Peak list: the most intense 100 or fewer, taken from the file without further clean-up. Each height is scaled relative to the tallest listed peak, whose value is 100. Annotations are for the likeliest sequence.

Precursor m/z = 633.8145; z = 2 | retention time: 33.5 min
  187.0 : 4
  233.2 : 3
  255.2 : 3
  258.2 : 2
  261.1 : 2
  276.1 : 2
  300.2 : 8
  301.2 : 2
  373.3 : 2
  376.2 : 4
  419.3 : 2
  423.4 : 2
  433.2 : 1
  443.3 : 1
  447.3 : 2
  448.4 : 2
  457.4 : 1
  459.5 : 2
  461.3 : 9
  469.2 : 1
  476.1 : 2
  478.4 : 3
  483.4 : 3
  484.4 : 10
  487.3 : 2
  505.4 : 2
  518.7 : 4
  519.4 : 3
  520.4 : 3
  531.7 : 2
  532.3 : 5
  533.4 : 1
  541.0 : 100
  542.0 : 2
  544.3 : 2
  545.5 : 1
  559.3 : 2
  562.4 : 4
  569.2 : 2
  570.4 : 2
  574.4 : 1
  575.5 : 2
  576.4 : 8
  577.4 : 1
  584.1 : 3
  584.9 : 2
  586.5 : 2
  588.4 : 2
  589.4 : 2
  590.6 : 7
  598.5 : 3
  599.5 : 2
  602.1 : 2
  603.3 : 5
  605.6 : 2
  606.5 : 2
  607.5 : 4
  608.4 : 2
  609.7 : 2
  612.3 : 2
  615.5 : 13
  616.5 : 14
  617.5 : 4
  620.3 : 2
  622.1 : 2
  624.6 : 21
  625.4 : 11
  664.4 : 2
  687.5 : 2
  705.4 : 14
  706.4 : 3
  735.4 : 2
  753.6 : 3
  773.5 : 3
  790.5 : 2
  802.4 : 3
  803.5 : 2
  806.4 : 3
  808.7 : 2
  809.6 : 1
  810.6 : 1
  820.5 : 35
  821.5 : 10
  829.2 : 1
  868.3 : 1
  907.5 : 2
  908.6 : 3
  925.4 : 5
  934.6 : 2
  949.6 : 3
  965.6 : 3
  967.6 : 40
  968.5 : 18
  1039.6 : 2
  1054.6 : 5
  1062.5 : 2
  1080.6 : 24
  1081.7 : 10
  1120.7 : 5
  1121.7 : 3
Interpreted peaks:
  461.3 y(4)+
  576.4 y(5)+ +N[+0.9840]
  705.4 y(6)+ +E
  820.5 y(7)+ +D
  967.6 y(8)+ +F
  484.4 y(8)++
  1080.6 y(9)+ +L
  541.0 y(9)++
  590.6 y(10)++ +V
  300.2 b(3)+ +SVL
  562.4 b(5)+ +FD
  806.4 b(7)+ +EN[+0.9840]
  1120.7 b(10)+ +GKE
  802.4 y(7)-H2O+
  624.6 precursor-H2O++
  577.4 y(5)+ isotope
  706.4 y(6)+ isotope
  803.5 y(7)-H2O+ isotope
  821.5 y(7)+ isotope
  968.5 y(8)+ isotope
  1081.7 y(9)+ isotope
  1121.7 b(10)+ isotope
Peptide matches: {"SVLFDEN[+0.9840]GKEK": "99%"}
Molecular formula: C55H87N13O21
Monoisotopic mass: 1265.6139 Da
Bonds covered: 8 of 10
Source protein: Acetyl-CoA carboxylase, carboxyltransferase component (SAMN02745229_02303, A0A1M5ZIK5)
Species: Butyrivibrio fibrisolvens
Precursor neutral mass: 1265.614 Da
Order taken from the database: G8-E10

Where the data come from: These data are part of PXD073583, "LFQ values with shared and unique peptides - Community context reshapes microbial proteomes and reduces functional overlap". Conditions of this sample: medium: YCFA medium. The proteins were cleaved with trypsin. Fragmentation was carried out by CID. Fragment masses are of low resolution, good to about 0.5 m/z.